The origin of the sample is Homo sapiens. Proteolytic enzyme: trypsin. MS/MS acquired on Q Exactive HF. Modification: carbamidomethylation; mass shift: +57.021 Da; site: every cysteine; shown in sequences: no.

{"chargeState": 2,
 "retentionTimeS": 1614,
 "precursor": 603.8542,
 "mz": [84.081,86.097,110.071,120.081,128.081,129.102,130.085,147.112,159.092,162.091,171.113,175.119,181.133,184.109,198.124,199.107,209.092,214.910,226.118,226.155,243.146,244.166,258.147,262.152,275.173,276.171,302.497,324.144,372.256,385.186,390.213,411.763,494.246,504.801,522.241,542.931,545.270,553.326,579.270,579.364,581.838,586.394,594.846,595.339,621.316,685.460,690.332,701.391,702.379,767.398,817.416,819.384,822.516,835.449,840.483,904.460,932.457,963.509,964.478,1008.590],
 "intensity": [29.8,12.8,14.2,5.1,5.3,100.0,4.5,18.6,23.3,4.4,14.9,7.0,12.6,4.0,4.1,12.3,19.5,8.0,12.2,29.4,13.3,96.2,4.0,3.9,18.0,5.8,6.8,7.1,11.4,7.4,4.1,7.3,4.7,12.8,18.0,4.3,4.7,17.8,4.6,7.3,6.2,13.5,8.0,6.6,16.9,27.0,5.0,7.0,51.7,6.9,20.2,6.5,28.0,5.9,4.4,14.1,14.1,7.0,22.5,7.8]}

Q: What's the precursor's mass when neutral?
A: Take the m/z, subtract 1.00728, multiply what remains by 2, and you get 1205.694 Da.

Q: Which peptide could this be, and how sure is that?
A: {"TPWHVTIKPK": 0.99}

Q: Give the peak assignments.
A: immonium K-NH3 = 84.081, immonium L/I = 86.097, immonium H = 110.071, y1-H2O = 129.102, y1-NH3 = 130.085, y1 = 147.112, immonium W = 159.092, a2 = 171.113, b2 = 199.107, y2-H2O = 226.155, y2 = 244.166, internal WH = 324.144, y3 = 372.256, b3 = 385.186, y7^2 = 411.763, y8^2 = 504.801, b4 = 522.241, y9^2 = 553.326, y5 = 586.394, precursor-H2O^2 = 594.846, precursor-NH3^2 = 595.339, b5 = 621.316, y6 = 685.460, y7 = 822.516, b7 = 835.449, y8 = 1008.590

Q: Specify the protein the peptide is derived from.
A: Complement C2 (C2, P06681), residues 478 to 487.